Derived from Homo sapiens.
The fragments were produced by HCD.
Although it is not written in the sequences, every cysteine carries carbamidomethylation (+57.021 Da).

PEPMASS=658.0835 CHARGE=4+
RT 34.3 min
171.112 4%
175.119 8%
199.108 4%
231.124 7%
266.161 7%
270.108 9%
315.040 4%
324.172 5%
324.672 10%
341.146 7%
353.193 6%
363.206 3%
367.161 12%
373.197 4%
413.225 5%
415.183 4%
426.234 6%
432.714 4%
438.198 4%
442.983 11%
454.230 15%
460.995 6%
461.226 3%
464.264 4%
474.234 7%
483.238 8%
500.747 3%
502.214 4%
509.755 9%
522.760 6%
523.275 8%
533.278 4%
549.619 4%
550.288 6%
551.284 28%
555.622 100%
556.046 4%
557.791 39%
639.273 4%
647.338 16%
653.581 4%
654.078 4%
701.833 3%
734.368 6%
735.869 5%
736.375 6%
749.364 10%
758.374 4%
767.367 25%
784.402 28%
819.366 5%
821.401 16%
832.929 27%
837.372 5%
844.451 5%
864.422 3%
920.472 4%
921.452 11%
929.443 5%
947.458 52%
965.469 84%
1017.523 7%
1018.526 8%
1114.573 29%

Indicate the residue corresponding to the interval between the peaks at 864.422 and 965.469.
They sit 101.047 apart, and that matches threonine (T) (residue mass 101.048).

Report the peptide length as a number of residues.
Number of residues: 25.

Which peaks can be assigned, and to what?
int PT-28 = 171.11 | y1 = 175.12 | int PT = 199.11 | b2 = 266.16 | int PGD = 270.11 | y5^2 = 324.17 | int PGDA = 341.15 | b3 = 353.19 | int PPGD = 367.16 | y3 = 413.23 | int PTSE = 415.18 | b8^2 = 432.71 | int PPGDA = 438.20 | int PGDAL = 454.23 | b9-18^2 = 474.23 | b9^2 = 483.24 | y9-17^2 = 500.75 | b10-18^2 = 522.76 | y15^3 = 523.28 | b5-18 = 533.28 | y4 = 550.29 | int PPGDAL = 551.28 | y16^3 = 555.62 | y10^2 = 557.79 | y5 = 647.34 | parent-18^4 = 653.58 | b14^2 = 701.83 | y6 = 734.37 | y14^2 = 735.87 | y14^2 13C = 736.38 | b7-18 = 749.36 | b15^2 = 758.37 | b7 = 767.37 | y15^2 = 784.40 | y7 = 821.40 | y16^2 = 832.93 | b8 = 864.42 | y8 = 920.47 | b9-18 = 947.46 | b9 = 965.47 | y9 = 1017.52 | y9 13C = 1018.53 | y10 = 1114.57

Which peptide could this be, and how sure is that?
KHSPTSEPTPPGDALPPVSSPHTHR
Confidence: 99%